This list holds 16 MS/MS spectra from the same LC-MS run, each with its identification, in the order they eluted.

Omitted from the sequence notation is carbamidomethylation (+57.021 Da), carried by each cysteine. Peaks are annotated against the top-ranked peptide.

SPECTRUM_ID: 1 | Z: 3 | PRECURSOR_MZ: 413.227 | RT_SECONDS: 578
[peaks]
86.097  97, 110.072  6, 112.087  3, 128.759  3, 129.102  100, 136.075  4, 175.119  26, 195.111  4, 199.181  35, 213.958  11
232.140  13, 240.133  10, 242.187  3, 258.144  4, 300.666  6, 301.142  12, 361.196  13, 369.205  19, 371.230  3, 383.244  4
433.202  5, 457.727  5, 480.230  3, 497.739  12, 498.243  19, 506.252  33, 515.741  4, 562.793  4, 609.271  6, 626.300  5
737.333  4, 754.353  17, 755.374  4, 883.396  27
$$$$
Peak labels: 175.119 [y1 +R] | 232.140 [y2 +G] | 498.243 [y4 +EH] | 626.300 [y5 +Q] | 754.353 [y6 +Q] | 883.396 [y7 +E] | 506.252 [y8++ +K] | 562.793 [y9++ +L] | 480.230 [y4-H2O] | 609.271 [y5-NH3] | 737.333 [y6-NH3] | 433.202 [y7-H2O++] | 497.739 [y8-NH3++] | 199.181 [a2] | 240.133 [internal KE-H2O] | 242.187 [internal LK] | 258.144 [internal KE] | 371.230 [internal LKE] | 86.097 [imm. L/I] | 110.072 [imm. H] | 112.087 [imm. R-NH3]
Interpretation: LLKEQQEHGR, 0.99
Intensity explained: 64%
Bonds covered: 8 of 9

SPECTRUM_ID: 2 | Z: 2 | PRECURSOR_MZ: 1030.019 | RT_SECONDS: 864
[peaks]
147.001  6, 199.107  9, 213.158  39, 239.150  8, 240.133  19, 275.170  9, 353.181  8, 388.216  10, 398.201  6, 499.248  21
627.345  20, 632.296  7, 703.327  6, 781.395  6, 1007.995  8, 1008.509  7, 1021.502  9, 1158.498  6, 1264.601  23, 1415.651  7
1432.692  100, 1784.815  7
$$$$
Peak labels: 275.170 [y3 +GAK] | 632.296 [y8] | 703.327 [y9 +A] | 1264.601 [y14] | 1432.692 [y16 +PA] | 199.107 [b2 +TP] | 499.248 [b5 +TAQ] | 627.345 [b6 +K] | 1415.651 [y16-NH3] | 353.181 [b4-H2O] | 1021.502 [precursor-NH3++] | 398.201 [internal PTAQ]
Interpretation: TPTAQKPAPVNNHAGGAGDGAK, 0.90
Intensity explained: 66%
Bonds covered: 7 of 21

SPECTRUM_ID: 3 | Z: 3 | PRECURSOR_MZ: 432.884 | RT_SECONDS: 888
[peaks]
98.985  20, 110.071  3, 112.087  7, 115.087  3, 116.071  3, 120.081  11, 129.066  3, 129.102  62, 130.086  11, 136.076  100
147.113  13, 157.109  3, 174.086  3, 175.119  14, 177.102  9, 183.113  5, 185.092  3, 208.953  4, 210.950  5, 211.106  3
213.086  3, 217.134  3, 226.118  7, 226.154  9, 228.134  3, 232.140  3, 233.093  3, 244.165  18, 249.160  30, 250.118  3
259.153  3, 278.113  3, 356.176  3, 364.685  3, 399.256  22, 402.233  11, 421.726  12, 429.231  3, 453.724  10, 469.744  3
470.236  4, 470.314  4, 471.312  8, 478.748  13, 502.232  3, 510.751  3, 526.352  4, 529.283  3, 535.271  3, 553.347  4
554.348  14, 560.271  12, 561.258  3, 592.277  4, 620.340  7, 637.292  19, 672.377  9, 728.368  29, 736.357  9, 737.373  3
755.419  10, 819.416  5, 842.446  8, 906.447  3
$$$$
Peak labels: 147.113 [y1 +K] | 402.233 [y4 +PGT] | 672.377 [y6 +NR] | 819.416 [y7 +M(ox)] | 906.447 [y8 +S] | 453.724 [y8++] | 510.751 [y9++ +N] | 592.277 [y10++ +Y] | 129.102 [y1-H2O] | 130.086 [y1-NH3] | 116.071 [y2-NH3++] | 755.419 [y7-CH4SO] | 842.446 [y8-CH4SO] | 421.726 [y8-CH4SO++] | 478.748 [y9-CH4SO++] | 502.232 [y9-NH3++] | 249.160 [a2] | 112.087 [imm. R-NH3] | 136.076 [imm. Y]
Interpretation: LYNSM(ox)NRPGTK, 0.99
Intensity explained: 51%
Bonds covered: 7 of 10

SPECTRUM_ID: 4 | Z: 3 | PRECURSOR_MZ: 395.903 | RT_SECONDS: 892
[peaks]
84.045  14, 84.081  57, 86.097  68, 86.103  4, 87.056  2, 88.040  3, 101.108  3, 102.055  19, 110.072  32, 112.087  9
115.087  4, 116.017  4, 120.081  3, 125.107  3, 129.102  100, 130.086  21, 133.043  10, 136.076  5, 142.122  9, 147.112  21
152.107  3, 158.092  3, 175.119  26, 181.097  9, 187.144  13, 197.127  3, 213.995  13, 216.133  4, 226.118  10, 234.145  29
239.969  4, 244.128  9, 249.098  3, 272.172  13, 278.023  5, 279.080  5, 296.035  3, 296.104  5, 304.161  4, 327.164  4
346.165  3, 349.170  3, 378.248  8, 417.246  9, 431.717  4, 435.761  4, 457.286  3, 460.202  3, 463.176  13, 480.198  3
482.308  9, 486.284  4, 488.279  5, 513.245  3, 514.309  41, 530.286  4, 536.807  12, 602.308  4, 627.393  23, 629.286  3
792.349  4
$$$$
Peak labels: 175.119 [y1 +R] | 272.172 [y2 +P] | 457.286 [y4 +GK] | 514.309 [y5 +G] | 627.393 [y6 +I] | 378.248 [y7++ +K] | 435.761 [y8++ +D] | 486.284 [y9++ +T] | 536.807 [y10++ +T] | 158.092 [y1-NH3] | 197.127 [b2-H2O] | 187.144 [a2] | 84.081 [imm. K-NH3] | 86.097 [imm. L/I] | 88.040 [imm. D] | 101.108 [imm. K] | 112.087 [imm. R-NH3]
Interpretation: LTTDKIGGKPR, 0.99
Intensity explained: 40%
Bonds covered: 9 of 10

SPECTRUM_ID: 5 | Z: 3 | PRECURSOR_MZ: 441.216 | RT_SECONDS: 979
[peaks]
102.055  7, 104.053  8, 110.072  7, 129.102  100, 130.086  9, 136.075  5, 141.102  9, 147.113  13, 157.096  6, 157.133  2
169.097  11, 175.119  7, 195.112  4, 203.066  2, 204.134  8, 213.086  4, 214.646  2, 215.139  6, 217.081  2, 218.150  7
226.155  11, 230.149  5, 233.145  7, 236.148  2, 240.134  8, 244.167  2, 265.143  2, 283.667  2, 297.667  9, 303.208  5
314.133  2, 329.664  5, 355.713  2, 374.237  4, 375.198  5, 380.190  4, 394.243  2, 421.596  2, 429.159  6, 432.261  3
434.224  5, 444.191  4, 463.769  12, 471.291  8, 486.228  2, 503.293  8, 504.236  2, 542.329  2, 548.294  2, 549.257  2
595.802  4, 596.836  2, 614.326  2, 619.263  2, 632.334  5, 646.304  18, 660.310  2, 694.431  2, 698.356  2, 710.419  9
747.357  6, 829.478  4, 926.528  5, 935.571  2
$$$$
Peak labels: 147.113 [y1 +K] | 218.150 [y2 +A] | 434.224 [y4 +TD] | 549.257 [y5 +D] | 646.304 [y6 +P] | 747.357 [y7 +T] | 504.236 [y9++ +M(ox)I] | 129.102 [y1-H2O] | 130.086 [y1-NH3] | 240.134 [b2-H2O] | 444.191 [b4-H2O] | 329.664 [b6-H2O++] | 486.228 [b9-H2O++] | 102.055 [a1] | 230.149 [a2] | 314.133 [internal TPD] | 429.159 [internal PDTD] | 104.053 [imm. M]
Interpretation: EKGM(ox)ITPDTDAK, 0.99
Intensity explained: 50%
Bonds covered: 7 of 11
Further peaks fit a co-eluting peptide: GVTKPKPAAPAVGK/3 at m/z 440.94, with 157.096 [b2] | 204.134 [y2] | 374.237 [y4] | 471.291 [y5] | 542.329 [y6] | 710.419 [y8] | 935.571 [y10]

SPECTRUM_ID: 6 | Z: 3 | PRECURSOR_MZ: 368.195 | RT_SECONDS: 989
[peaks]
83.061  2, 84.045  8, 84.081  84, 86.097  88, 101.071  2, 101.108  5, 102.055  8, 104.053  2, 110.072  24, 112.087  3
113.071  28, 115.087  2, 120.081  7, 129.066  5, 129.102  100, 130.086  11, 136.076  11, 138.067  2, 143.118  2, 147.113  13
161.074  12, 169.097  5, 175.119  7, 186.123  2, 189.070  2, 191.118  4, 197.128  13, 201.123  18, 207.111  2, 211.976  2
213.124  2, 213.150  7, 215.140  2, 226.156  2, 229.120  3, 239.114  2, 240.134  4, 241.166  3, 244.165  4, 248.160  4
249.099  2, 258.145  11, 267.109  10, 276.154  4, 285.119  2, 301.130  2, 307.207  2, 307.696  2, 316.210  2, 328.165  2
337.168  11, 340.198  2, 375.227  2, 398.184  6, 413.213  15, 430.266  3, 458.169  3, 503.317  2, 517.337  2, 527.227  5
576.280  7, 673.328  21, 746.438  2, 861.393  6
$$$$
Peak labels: 147.113 [y1 +K] | 276.154 [y2 +E] | 413.213 [y3 +H] | 207.111 [y3++] | 576.280 [y4 +Y] | 673.328 [y5 +P] | 337.168 [y5++] | 861.393 [y7 +GM] | 129.102 [y1-H2O] | 130.086 [y1-NH3] | 258.145 [y2-H2O] | 328.165 [y5-H2O++] | 398.184 [internal PYH] | 527.227 [internal PYHE] | 84.045 [imm. E-H2O] | 84.081 [imm. K-NH3] | 86.097 [imm. L/I] | 101.108 [imm. K] | 102.055 [imm. E] | 104.053 [imm. M] | 110.072 [imm. H] | 136.076 [imm. Y]
Interpretation: IKGMPYHEK, 0.99
Intensity explained: 71%
Bonds covered: 6 of 8

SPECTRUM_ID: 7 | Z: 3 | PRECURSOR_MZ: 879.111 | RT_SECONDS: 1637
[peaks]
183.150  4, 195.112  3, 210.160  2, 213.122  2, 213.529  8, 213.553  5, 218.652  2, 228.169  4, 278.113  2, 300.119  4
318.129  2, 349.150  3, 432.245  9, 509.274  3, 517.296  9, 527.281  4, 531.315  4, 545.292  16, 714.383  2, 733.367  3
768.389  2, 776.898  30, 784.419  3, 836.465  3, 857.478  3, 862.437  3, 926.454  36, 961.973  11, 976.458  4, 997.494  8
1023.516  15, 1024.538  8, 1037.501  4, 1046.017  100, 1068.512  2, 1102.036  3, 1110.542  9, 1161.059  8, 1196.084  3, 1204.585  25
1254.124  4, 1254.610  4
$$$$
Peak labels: 776.898 [y18++] | 926.454 [y21++ +PSD] | 961.973 [y22++ +A] | 997.494 [y23++ +A] | 1046.017 [y24++ +P] | 1110.542 [y25++ +E] | 1161.059 [y26++ +T] | 1204.585 [y27++ +S] | 1254.124 [y28++ +V] | 228.169 [b2 +KV] | 545.292 [b5 +STE] | 784.419 [b8 +PAA] | 768.389 [y18-NH3++] | 1037.501 [y24-NH3++] | 1102.036 [y25-NH3++] | 210.160 [b2-H2O] | 527.281 [b5-H2O] | 517.296 [a5] | 195.112 [internal PP] | 300.119 [internal PSD] | 318.129 [internal STE]
Interpretation: KVSTEPAAPSDSAASGRPPAGGGVANAGR, 0.90
Intensity explained: 76%
Bonds covered: 9 of 28

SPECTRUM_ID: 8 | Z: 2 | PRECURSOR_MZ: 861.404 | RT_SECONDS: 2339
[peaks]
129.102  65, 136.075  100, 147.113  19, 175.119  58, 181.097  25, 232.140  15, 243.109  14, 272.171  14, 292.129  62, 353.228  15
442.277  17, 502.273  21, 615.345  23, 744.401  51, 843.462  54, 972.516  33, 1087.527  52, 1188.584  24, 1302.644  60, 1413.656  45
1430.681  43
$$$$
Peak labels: 175.119 [y1 +R] | 232.140 [y2 +G] | 502.273 [y5 +QAA] | 744.401 [y7 +EI] | 843.462 [y8 +V] | 972.516 [y9 +E] | 1087.527 [y10 +D] | 1188.584 [y11 +T] | 1302.644 [y12 +N] | 1430.681 [y13 +Q] | 292.129 [b2 +YQ] | 1413.656 [y13-NH3] | 243.109 [internal QN] | 136.075 [imm. Y]
Interpretation: YQQNTDEVEIQAAGR, 0.90
Intensity explained: 78%
Bonds covered: 10 of 14

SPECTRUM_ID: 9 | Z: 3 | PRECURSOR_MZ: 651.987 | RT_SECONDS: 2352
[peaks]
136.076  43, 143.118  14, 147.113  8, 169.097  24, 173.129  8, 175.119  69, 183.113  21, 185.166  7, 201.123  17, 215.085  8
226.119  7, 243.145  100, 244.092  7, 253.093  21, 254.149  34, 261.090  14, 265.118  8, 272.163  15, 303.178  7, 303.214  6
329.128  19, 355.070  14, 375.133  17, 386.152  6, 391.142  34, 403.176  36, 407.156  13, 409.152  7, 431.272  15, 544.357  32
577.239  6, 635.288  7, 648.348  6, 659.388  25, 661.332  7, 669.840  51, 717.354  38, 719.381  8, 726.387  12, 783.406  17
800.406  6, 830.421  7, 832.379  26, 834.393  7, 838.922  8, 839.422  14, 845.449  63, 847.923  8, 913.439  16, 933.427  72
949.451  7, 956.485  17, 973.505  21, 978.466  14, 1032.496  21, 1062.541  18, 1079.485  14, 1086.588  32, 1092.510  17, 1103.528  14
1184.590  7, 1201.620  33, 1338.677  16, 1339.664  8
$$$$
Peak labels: 175.119 [y1 +R] | 303.214 [y2 +K] | 431.272 [y3 +Q] | 544.357 [y4 +L] | 659.388 [y5 +D] | 845.449 [y7 +GE] | 973.505 [y8 +Q] | 1086.588 [y9 +L] | 1201.620 [y10 +D] | 1338.677 [y11 +H] | 669.840 [y11++] | 726.387 [y12++ +I] | 783.406 [y13++ +N] | 847.923 [y14++ +E] | 913.439 [y15++ +M] | 956.485 [y8-NH3] | 1184.590 [y10-NH3] | 661.332 [y11-NH3++] | 838.922 [y14-H2O++] | 839.422 [y14-NH3++] | 375.133 [internal MEN]
Interpretation: GAMENIHDLQGEDLQKR, 0.99
Intensity explained: 38%
Bonds covered: 14 of 16

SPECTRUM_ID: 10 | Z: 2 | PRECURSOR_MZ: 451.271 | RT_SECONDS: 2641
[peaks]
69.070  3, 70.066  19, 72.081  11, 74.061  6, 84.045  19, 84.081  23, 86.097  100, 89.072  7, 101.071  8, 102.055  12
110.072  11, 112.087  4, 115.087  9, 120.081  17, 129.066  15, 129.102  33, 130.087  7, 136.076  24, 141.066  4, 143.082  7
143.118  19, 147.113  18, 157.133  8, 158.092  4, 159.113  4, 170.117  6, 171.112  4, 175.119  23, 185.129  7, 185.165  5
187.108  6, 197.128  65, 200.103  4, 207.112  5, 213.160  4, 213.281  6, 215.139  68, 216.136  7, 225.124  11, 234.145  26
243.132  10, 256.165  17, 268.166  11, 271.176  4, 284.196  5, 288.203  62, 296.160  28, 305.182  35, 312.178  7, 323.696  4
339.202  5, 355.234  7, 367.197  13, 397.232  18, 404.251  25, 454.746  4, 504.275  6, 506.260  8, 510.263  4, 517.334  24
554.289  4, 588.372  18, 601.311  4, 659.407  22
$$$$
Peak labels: 147.113 [y1 +K] | 234.145 [y2 +S] | 305.182 [y3 +A] | 404.251 [y4 +V] | 517.334 [y5 +L] | 588.372 [y6 +A] | 659.407 [y7 +A] | 243.132 [b2 +EL] | 129.102 [y1-H2O] | 130.087 [y1-NH3] | 216.136 [y2-H2O] | 225.124 [b2-H2O] | 296.160 [b3-H2O] | 367.197 [b4-H2O] | 102.055 [a1] | 215.139 [a2] | 115.087 [internal AA-CO] | 143.082 [internal AA] | 143.118 [internal VA-CO] | 157.133 [internal LA-CO] | 171.112 [internal VA] | 185.129 [internal LA] | 185.165 [internal LV-CO] | 213.160 [internal LV] | 256.165 [internal LAA] | 284.196 [internal ALV] | 355.234 [internal AALV] | 72.081 [imm. V] | 84.045 [imm. E-H2O] | 84.081 [imm. K-NH3] | 86.097 [imm. L/I]
Interpretation: ELAALVASK, 0.99
Intensity explained: 61%
Bonds covered: 7 of 8

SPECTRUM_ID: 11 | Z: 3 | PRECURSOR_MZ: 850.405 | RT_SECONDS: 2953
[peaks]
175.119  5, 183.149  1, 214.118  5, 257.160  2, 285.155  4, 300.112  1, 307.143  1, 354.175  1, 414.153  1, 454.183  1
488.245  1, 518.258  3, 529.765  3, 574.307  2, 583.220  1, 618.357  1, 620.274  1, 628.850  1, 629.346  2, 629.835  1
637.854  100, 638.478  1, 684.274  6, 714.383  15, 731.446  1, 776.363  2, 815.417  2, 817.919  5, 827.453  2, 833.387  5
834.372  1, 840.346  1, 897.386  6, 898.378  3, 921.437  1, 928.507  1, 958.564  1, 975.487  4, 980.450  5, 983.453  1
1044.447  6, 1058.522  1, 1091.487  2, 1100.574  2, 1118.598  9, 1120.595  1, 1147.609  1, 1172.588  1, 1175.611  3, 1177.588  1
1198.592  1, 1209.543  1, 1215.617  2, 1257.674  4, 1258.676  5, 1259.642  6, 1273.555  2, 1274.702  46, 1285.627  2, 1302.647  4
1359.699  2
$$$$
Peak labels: 307.143 [y2 +CK] | 454.183 [y3 +M(ox)] | 583.220 [y4 +E] | 684.274 [y5 +T] | 840.346 [y7 +GV] | 897.386 [y8 +G] | 1044.447 [y9 +F] | 1273.555 [y11 +TQ] | 975.487 [b8] | 488.245 [b8++] | 1175.611 [b10 +TV] | 620.274 [y5-CH4SO] | 776.363 [y7-CH4SO] | 980.450 [y9-CH4SO] | 1209.543 [y21-H2O++] | 1058.522 [b9-H2O] | 529.765 [b9-H2O++] | 1259.642 [b11-NH3] | 629.835 [b11-H2O++] | 1359.699 [b12-H2O] | 817.919 [b14-H2O++] | 1147.609 [a10]
Interpretation: LRKEEGFDTVTTQFGGVTEM(ox)CK, 0.90
Intensity explained: 20%
Bonds covered: 10 of 21

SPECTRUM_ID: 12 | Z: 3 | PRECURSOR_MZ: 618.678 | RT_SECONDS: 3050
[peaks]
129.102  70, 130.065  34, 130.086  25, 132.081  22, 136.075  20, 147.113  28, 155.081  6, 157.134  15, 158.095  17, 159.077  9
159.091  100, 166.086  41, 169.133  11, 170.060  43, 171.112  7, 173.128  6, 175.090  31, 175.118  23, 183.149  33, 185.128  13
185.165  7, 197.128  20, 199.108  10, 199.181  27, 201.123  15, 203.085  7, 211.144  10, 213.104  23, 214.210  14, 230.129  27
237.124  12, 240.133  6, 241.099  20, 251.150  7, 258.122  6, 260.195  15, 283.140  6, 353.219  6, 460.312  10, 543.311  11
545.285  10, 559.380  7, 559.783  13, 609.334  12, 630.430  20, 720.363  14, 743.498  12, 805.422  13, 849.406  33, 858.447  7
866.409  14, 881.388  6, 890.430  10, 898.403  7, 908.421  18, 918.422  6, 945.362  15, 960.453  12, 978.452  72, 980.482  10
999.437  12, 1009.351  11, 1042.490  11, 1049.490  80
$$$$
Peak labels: 147.113 [y1 +K] | 260.195 [y2 +I] | 460.312 [y4 +SL] | 559.380 [y5 +V] | 743.498 [y7 +LA] | 203.085 [b2 +AM] | 129.102 [y1-H2O] | 130.086 [y1-NH3] | 175.090 [a2]
Interpretation: AMQEHVKDTALAVSLIK, 0.90
Intensity explained: 17%
Bonds covered: 6 of 16

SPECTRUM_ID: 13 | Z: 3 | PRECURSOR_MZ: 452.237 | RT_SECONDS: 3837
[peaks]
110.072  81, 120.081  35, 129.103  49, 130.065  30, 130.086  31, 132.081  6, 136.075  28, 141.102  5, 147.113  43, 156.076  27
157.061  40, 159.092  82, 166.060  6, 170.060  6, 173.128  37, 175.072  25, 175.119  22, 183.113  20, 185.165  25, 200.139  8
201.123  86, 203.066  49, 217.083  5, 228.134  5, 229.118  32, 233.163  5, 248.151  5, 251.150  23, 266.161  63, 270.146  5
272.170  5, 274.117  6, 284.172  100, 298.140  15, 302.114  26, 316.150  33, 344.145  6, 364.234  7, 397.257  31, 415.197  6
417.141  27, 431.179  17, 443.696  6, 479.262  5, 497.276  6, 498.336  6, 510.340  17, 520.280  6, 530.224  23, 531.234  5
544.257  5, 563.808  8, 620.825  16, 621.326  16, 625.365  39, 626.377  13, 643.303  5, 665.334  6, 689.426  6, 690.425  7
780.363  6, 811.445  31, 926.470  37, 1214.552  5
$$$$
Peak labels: 147.113 [y1 +K] | 284.172 [y2 +H] | 397.257 [y3 +I] | 510.340 [y4 +L] | 625.365 [y5 +D] | 811.445 [y6 +W] | 926.470 [y7 +D] | 520.280 [y8++ +L] | 201.123 [b2 +IS] | 316.150 [b3 +D] | 544.257 [b5 +LD] | 129.103 [y1-H2O] | 130.086 [y1-NH3] | 266.161 [y2-H2O] | 183.113 [b2-H2O] | 298.140 [b3-H2O] | 173.128 [a2] | 175.072 [internal SD-CO] | 203.066 [internal SD] | 229.118 [internal DL] | 251.150 [internal IH] | 274.117 [internal DW-CO] | 302.114 [internal DW] | 344.145 [internal DLD] | 364.234 [internal LIH] | 415.197 [internal LDW] | 417.141 [internal DWD] | 431.179 [internal SDLD] | 479.262 [internal DLIH] | 530.224 [internal DLDW] | 110.072 [imm. H] | 159.092 [imm. W]
Interpretation: ISDLDWDLIHK, 0.99
Intensity explained: 74%
Bonds covered: 9 of 10

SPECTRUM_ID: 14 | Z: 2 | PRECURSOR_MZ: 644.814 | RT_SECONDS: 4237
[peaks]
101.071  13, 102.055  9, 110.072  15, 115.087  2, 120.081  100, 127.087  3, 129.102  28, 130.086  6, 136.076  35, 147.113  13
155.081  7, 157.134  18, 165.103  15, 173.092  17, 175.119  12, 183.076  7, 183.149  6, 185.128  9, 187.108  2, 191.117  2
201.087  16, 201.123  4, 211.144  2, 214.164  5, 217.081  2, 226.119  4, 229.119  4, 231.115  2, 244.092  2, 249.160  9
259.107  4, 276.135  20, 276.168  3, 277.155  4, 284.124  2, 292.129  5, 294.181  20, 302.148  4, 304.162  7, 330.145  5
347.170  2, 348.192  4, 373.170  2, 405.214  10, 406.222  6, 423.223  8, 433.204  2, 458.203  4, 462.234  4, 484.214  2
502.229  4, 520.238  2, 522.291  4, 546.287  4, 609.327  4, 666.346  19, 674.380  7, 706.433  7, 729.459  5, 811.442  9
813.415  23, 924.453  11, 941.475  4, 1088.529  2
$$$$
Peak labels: 147.113 [y1 +K] | 294.181 [y2 +F] | 423.223 [y3 +E] | 522.291 [y4 +V] | 609.327 [y5 +S] | 666.346 [y6 +G] | 813.415 [y7 +F] | 941.475 [y8 +Q] | 201.087 [b2 +EA] | 129.102 [y1-H2O] | 130.086 [y1-NH3] | 276.168 [y2-H2O] | 277.155 [y2-NH3] | 405.214 [y3-H2O] | 924.453 [y8-NH3] | 462.234 [y8-H2O++] | 183.076 [b2-H2O] | 330.145 [b3-H2O] | 458.203 [b4-H2O] | 102.055 [a1] | 173.092 [a2] | 187.108 [internal SV] | 201.123 [internal VE-CO] | 229.119 [internal VE] | 276.135 [internal FQ] | 292.129 [internal FGS] | 347.170 [internal AFQ] | 373.170 [internal GSVE] | 101.071 [imm. Q] | 120.081 [imm. F]
Interpretation: EAFQFGSVEFK, 0.99
Intensity explained: 62%
Bonds covered: 9 of 10

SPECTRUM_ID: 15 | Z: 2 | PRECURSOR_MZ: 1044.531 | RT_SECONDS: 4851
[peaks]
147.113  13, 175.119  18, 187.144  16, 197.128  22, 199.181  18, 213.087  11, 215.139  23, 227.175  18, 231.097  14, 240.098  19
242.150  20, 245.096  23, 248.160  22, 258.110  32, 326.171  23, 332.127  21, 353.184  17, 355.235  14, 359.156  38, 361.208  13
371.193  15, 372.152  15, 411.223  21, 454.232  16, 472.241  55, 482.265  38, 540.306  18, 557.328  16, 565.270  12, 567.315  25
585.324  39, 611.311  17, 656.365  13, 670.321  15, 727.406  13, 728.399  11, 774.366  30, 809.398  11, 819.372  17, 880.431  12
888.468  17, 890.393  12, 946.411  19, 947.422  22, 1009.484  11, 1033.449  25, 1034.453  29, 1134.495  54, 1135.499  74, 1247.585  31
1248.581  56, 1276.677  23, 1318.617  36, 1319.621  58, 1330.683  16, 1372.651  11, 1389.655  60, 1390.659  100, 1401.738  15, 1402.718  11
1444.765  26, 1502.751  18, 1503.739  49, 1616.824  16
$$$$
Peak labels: 147.113 [y1 +K] | 248.160 [y2 +T] | 411.223 [y3 +Y] | 482.265 [y4 +A] | 774.366 [y6 +YE] | 946.411 [y8 +GD] | 1033.449 [y9 +S] | 1134.495 [y10 +T] | 1247.585 [y11 +I] | 1318.617 [y12 +A] | 1389.655 [y13 +A] | 1502.751 [y14 +I] | 215.139 [b2 +LT] | 472.241 [b4 +EQ] | 585.324 [b5 +L] | 197.128 [b2-H2O] | 326.171 [b3-H2O] | 454.232 [b4-H2O] | 567.315 [b5-H2O] | 187.144 [a2] | 557.328 [a5] | 353.184 [internal EQL-H2O] | 355.235 [internal QLI] | 359.156 [internal TEQ] | 371.193 [internal EQL] | 947.422 [y8 isotope] | 1034.453 [y9 isotope] | 1135.499 [y10 isotope] | 1248.581 [y11 isotope] | 1319.621 [y12 isotope] | 1390.659 [y13 isotope]
Interpretation: LTEQLIAAITSGDYEAYTK via the M+1 peak, 0.90
Intensity explained: 64%
Bonds covered: 14 of 18

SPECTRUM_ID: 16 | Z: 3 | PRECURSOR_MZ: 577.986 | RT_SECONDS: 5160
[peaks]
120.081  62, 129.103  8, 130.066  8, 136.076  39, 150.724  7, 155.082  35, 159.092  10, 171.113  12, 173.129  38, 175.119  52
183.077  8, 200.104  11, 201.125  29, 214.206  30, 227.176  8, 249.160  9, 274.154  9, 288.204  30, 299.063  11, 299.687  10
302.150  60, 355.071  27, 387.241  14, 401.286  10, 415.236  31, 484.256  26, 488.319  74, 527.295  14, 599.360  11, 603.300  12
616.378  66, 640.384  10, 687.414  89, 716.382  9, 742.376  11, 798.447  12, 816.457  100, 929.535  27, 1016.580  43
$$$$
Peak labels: 175.119 [y1 +R] | 288.204 [y2 +L] | 401.286 [y3 +L] | 488.319 [y4 +S] | 616.378 [y5 +Q] | 687.414 [y6 +A] | 816.457 [y7 +E] | 929.535 [y8 +L] | 1016.580 [y9 +S] | 171.113 [b2 +LG] | 302.150 [b3 +M] | 603.300 [b6 +PGF] | 716.382 [b7 +L] | 599.360 [y5-NH3] | 299.687 [y5-H2O++] | 798.447 [y7-H2O] | 274.154 [a3] | 155.082 [internal PG] | 173.129 [internal LS-CO] | 200.104 [internal AQ] | 201.125 [internal LS] | 227.176 [internal LL] | 415.236 [internal PGFL] | 120.081 [imm. F]
Interpretation: LGMPGFLSLEAQSLLR, 0.99
Intensity explained: 78%
Bonds covered: 12 of 15

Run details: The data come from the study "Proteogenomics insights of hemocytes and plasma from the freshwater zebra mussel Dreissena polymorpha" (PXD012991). Taxonomy: Dreissena polymorpha. Proteins run briefly into SDS-PAGE, excised as a single band, trypsin digested; peptides analysed by LC-MS/MS on a Q Exactive HF. The protease used was trypsin.